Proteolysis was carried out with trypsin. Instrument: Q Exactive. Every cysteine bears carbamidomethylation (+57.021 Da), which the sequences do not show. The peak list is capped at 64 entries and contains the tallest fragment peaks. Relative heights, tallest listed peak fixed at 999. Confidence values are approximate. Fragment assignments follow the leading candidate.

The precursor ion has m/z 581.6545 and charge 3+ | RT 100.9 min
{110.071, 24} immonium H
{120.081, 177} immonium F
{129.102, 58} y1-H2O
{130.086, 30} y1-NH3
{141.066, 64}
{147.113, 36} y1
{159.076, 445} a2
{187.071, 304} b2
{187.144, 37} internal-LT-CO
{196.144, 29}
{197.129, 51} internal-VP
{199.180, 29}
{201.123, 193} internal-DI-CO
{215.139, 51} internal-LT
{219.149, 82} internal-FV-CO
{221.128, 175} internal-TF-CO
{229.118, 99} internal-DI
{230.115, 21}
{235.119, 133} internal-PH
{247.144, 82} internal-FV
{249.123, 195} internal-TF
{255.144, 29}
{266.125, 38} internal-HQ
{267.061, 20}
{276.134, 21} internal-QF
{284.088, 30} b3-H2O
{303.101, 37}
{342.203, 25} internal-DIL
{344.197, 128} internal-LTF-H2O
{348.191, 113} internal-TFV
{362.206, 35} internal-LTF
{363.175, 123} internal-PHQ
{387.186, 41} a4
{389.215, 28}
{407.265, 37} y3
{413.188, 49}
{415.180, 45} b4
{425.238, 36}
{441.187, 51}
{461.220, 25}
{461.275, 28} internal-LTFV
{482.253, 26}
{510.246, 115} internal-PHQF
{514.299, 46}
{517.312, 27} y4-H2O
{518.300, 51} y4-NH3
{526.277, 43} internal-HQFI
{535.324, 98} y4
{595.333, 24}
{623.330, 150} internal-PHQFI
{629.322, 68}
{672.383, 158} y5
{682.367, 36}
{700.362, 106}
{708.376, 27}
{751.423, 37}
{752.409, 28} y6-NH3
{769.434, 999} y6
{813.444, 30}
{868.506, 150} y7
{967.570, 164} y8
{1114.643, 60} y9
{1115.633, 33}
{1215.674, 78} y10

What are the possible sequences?
DADILTFVVPHQFIK
Est. probability: 0.99
Runners-up: none

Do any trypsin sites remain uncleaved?
Missed sites: 0.

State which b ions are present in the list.
b2 and b4.

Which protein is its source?
Glycerol-3-phosphate dehydrogenase [NAD(+)] (726445, A0A7M7MN83), residues 86 to 100; it is shared, with other genes numbering 1.

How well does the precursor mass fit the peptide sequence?
Computed m/z 581.6540, giving +0.8 ppm error.